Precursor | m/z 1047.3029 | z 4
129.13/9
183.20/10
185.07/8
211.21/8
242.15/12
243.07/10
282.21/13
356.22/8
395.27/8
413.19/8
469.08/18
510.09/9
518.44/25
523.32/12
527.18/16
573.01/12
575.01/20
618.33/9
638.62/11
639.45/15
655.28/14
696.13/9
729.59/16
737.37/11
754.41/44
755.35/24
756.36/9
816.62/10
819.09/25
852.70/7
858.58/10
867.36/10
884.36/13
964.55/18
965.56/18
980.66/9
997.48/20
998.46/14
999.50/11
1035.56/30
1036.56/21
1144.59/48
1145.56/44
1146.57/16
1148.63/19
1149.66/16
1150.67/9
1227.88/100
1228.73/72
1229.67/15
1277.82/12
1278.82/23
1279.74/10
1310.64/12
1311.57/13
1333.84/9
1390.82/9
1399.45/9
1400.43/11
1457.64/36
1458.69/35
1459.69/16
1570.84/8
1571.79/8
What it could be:
* SPQDKVVPIAIQLNQTPGEENPIFLPTDPKWDWTLAK [90%]
Modifications: none
Calculated mass: 4185.1786 Da
Mass error: +0.9 ppm
Matched intensity: 55%
Bond coverage: 13 of 36
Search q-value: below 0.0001
Stretches of unproven order: S1-P2, Q3-V6, P8-I9, Q12-L13, N14-Q15, P17-F24, P26-D28, P29-D32, W33-K37
Peak assignments:
618.33: y5
1144.59: y9
573.01: y9 2+
1457.64: y12
729.59: y12 2+
1570.84: y13
1227.88: y21 2+
819.09: y21 3+
852.70: y22 3+
1399.45: y24 2+
185.07: b2
655.28: b6
754.41: b7
964.55: b9
1035.56: b10
518.44: b10 2+
1148.63: b11
575.01: b11 2+
816.62: b15 2+
129.13: y1-H2O
737.37: b7-NH3
755.35: b7 M+1
1036.56: b10 M+1
1145.56: y9 M+1
1149.66: b11 M+1
1458.69: y12 M+1
1571.79: y13 M+1

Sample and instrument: Derived from Xenopus laevis. Sample conditions: material: egg extract; extract: biotinylated H3.3 N-terminal tail peptide pull-down, streptavidin beads. Proteolysis: trypsin. Recorded with HCD fragmentation (instrument: Orbitrap Fusion). Fragment tolerance: 0.5 m/z.